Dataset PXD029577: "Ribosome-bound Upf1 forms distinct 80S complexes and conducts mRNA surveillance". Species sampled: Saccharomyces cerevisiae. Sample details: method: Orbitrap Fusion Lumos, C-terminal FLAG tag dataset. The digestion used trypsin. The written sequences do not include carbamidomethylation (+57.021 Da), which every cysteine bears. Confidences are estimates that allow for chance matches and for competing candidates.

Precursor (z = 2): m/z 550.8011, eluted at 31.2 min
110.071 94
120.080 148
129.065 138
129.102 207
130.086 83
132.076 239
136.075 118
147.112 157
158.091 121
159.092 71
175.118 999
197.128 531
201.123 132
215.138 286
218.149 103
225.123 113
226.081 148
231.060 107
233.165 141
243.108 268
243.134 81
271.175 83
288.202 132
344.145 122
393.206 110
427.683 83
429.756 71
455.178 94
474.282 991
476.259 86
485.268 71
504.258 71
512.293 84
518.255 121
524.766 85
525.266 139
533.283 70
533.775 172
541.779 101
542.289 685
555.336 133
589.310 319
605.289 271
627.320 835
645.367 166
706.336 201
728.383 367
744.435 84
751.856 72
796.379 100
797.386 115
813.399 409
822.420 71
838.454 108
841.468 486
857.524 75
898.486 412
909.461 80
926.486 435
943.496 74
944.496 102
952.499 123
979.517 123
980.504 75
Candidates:
1) NQLRDWIR, probability 99%
Mods: none
Formula: C48H77N17O13
Matched intensity: 56%
Residues the ladder does not order: N1-Q2, L3-R4
Peak identities: 158.09 y1-NH3 | 159.09 Imm-W | 175.12 y1 | 226.08 b2-NH3 | 243.11 b2 | 271.18 y2-NH3 | 288.20 y2 | 429.76 y6^2 | 474.28 y3 | 485.27 y7-NH3^2 | 512.29 b4 | 542.29 precursor-NH3^2 | 589.31 y4 | 627.32 b5 | 728.38 y5-NH3 | 796.38 b6-NH3 | 813.40 b6 | 841.47 y6-NH3 | 898.49 a7 | 909.46 b7-NH3 | 926.49 b7